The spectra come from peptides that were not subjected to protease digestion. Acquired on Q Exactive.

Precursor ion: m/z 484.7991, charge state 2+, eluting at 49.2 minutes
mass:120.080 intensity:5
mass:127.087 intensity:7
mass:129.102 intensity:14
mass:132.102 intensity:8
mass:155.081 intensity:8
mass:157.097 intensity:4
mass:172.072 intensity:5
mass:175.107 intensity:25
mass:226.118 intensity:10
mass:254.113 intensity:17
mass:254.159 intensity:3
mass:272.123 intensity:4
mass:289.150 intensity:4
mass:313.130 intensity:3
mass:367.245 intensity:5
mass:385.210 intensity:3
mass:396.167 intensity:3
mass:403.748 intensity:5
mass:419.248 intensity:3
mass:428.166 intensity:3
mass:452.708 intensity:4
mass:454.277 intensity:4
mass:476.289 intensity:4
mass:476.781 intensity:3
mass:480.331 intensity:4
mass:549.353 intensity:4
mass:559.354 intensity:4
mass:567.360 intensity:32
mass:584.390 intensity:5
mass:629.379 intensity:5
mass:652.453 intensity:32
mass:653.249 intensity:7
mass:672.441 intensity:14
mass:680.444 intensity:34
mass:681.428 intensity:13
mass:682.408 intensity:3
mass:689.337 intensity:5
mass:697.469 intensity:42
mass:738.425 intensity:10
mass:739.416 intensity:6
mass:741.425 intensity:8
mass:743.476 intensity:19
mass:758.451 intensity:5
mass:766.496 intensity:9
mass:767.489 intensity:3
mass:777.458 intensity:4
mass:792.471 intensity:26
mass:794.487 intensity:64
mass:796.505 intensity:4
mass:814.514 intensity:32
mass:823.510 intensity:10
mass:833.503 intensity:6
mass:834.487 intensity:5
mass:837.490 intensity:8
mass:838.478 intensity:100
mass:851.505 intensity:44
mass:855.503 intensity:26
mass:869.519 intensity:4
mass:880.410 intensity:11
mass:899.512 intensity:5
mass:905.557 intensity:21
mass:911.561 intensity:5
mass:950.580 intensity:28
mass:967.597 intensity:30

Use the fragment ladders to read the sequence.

Precursor m/z 484.7991, charge 2+, neutral mass 967.584 Da.

y ions read from the C-terminal end; the starting point is water plus a proton (19.018):
y(n) 175.107: +156.089 = a gap that fits R, or G + V (order open)
y(n) 289.150: +114.043 = N
y(n) 758.451: +469.301 = a stretch that the mass alone does not identify
y(n) 855.503: +97.052 = P
From the last y ion up to MH+: 113.09 = L/I

We read the b series from the N-terminus, starting from a proton (1.007):
b(n) 367.245: +366.238 = a stretch that the mass alone does not identify
b(n) 480.331: +113.086 = L/I
b(n) 567.360: +87.029 = S
b(n) 680.444: +113.084 = L/I
b(n) 794.487: +114.043 = N
b(n) 851.505: +57.018 = G
From the final b ion to the whole peptide (MH+ minus water): 99.08 = V

From b 367.245, y 758.451 and the neutral mass: 156.10 = R

We match the spectrum to LPRLSLNGV, calculated mass 967.581 Da. The mass differences alone cannot distinguish L from I.

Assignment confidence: secure
Fragment matches: 838.478 -> y8-NH3, 794.487 -> b7, 851.505 -> b8, 680.444 -> b6, 567.360 -> b5, 652.453 -> a6, 855.503 -> y8, 175.107 -> y2, 823.510 -> a8, 766.496 -> a7, 741.425 -> y7-NH3, 837.490 -> y8-H2O, 833.503 -> b8-H2O, 834.487 -> b8-NH3, 758.451 -> y7, 172.072 -> internal-NG, 367.245 -> b3, 777.458 -> b7-NH3, 157.097 -> y2-H2O, 476.289 -> prec-NH3 2+, 272.123 -> y3-NH3, 289.150 -> y3, 480.331 -> b4, 549.353 -> b5-H2O, 454.277 -> internal-PRLS, 254.159 -> internal-PR, 385.210 -> y4-NH3, 419.248 -> y8-H2O 2+